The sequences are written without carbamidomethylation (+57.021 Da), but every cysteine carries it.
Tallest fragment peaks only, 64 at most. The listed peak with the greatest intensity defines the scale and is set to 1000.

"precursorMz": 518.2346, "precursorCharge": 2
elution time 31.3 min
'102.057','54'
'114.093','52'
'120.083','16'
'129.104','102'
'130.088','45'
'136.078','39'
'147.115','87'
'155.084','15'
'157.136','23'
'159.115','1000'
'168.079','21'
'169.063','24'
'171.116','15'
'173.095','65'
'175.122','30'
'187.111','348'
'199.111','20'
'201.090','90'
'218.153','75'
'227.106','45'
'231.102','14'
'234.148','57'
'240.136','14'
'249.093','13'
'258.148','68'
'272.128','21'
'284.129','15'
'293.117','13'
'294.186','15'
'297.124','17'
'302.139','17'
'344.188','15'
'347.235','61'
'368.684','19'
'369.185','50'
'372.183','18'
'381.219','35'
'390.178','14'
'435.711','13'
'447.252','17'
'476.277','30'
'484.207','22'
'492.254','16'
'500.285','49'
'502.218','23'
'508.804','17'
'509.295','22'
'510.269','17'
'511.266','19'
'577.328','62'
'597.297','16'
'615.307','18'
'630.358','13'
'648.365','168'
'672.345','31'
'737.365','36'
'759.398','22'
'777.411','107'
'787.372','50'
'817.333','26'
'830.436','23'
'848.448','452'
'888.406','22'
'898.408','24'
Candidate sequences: {"M[Oxidation]TDYQSFK": 0.90}
Theoretical neutral mass: 1034.4379 Da | Error: +16.2 ppm | Explained intensity: 12% | Bonds covered: 5 of 7 | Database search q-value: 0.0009 | Source protein: Glycine cleavage system H protein (gcvH, A0A1D2LX22) | Location: 1-8 | Species: Brochothrix thermosphacta | Observed mass: 1034.455 Da
Peak identities: 129.104 y1-H2O; 147.115 y1; 787.372 y6; 130.088 y1-NH3; 136.078 imm(Y); 381.219 y3; 672.345 y5; 492.254 y4-NH3; 120.083 imm(F); 294.186 y2; 435.711 y7-H2O++; 249.093 b2

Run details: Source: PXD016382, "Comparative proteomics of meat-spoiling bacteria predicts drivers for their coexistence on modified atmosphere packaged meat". The sample: material: bacterial cells; medium: meat simulation medium; time: exponential growth phase. The proteins underwent trypsin digestion. The peptide ions were fragmented by HCD; the mass spectrometer was Q Exactive HF-X.